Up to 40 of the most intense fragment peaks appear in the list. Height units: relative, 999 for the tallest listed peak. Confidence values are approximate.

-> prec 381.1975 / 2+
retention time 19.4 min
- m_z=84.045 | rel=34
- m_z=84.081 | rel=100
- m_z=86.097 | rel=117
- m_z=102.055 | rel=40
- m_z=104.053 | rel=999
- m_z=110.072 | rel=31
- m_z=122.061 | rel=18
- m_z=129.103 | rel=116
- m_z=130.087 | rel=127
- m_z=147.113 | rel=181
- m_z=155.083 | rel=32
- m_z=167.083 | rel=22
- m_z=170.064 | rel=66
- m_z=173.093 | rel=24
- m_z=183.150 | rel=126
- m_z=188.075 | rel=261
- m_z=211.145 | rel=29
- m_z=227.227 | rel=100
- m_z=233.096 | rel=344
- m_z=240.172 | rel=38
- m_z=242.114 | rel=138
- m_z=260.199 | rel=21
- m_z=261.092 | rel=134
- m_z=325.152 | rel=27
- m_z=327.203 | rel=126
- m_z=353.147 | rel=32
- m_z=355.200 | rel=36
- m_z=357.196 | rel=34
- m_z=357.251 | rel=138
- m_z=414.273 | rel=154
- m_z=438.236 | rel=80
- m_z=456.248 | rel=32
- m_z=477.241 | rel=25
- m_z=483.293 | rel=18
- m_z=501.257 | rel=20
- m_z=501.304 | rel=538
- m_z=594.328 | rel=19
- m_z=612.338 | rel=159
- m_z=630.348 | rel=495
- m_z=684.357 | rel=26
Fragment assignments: 147.113 (y1); 260.199 (y2); 357.251 (y3); 414.273 (y4); 501.304 (y5); 630.348 (y6); 261.092 (b2); 129.103 (y1-H2O); 130.087 (y1-NH3); 483.293 (y5-H2O); 612.338 (y6-H2O); 233.096 (a2); 155.083 (internal GP); 183.150 (internal PI-CO); 211.145 (internal PI); 242.114 (internal SGP); 355.200 (internal SGPI); 84.045 (Imm-E-H2O); 84.081 (Imm-K-NH3); 86.097 (Imm-L/I); 102.055 (Imm-E); 104.053 (Imm-M)
Peptide call: MESGPIK, 99%
Molecular formula: C32H56N8O11S
Theoretical neutral mass: 760.3789 Da
Precursor mass error: +2.0 ppm
Intensity explained: 81%
Neutral mass: 760.380 Da
Residues whose order the peaks leave open: none

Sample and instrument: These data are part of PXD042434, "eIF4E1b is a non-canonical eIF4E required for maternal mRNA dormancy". The sample under study is from Danio rerio. Proteolysis: trypsin. Acquired with HCD fragmentation.